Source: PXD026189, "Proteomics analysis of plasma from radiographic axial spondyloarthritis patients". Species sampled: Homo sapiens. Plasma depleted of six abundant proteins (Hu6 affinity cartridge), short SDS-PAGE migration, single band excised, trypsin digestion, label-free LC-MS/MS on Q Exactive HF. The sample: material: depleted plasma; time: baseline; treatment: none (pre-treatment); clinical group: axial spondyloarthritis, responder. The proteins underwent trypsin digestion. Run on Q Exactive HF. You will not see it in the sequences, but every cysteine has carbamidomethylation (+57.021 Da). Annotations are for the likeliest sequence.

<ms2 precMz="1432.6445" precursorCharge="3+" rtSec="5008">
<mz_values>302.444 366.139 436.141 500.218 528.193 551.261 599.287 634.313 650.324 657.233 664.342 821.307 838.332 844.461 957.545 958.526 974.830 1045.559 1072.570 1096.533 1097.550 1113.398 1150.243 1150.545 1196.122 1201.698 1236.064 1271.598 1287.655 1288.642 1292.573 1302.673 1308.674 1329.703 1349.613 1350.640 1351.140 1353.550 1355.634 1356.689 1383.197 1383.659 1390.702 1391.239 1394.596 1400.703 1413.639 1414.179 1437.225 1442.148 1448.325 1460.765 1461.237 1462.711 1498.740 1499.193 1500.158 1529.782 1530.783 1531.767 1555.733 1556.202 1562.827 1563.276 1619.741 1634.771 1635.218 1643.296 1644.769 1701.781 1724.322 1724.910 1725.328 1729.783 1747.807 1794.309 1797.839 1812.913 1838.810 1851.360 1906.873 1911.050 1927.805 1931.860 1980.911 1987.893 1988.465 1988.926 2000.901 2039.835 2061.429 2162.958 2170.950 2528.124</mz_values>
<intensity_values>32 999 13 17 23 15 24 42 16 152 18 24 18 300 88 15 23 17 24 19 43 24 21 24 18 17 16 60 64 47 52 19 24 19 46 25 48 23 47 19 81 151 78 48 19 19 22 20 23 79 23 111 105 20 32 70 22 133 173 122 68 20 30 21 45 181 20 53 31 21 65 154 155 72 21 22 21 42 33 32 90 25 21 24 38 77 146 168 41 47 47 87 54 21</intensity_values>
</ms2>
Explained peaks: 634.313: y5, 844.461: y7, 957.545: y8, 1072.570: y9, 1288.642: y11, 1531.767: y13, 1747.807: y15, 1236.064: y20²⁺, 1349.613: y22²⁺, 1499.193: y25²⁺, 1555.733: y26²⁺, 1619.741: y27²⁺, 1729.783: y29²⁺, 1794.309: y30²⁺, 1851.360: y31²⁺, 838.332: b7, 1988.926: b17, 1271.598: y11-NH3, 821.307: b7-NH3, 500.218: int. PICE, 599.287: int. PICEV
ID: AVYTCNEGYQLLGEINYRECDTDGWTN[+0.9840]DIPICEVVK (toss-up, 55%); or AVYTCNEGYQ[+0.9840]LLGEINYRECDTDGWTNDIPICEVVK (long shot, 10%)
The site of the modification is ambiguous.